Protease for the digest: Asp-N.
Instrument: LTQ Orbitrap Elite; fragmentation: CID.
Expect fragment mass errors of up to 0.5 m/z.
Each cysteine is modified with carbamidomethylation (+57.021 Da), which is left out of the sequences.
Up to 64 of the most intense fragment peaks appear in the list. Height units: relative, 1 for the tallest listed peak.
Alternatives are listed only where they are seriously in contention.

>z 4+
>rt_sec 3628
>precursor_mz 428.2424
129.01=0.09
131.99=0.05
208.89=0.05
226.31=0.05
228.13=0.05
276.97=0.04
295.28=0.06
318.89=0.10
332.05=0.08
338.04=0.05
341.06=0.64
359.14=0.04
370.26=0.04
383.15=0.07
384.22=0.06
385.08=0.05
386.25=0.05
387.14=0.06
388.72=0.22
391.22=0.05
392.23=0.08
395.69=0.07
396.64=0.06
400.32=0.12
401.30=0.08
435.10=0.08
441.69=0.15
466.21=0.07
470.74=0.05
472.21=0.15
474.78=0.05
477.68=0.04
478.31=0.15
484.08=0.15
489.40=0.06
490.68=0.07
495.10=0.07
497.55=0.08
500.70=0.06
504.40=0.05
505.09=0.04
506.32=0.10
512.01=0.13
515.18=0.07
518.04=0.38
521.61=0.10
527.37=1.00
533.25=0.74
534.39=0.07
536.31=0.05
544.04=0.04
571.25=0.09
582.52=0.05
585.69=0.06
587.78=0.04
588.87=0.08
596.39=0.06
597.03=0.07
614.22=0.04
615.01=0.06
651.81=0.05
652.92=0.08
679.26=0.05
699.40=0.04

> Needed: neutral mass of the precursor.
The calculation (m/z − 1.00728) × 4 returns 1708.940 Da.

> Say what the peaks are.
527.37: y8^2+
533.25: y13^3+
441.69: b8^2+ or y11-H2O^3+
506.32: b9^2+
571.25: y9^2+
392.23: b10^3+
497.55: b9-H2O^2+
536.31: y4
699.40: y5
370.26: b3

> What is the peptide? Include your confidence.
(ac)-AKKLSSPKEYKEFI, almost certain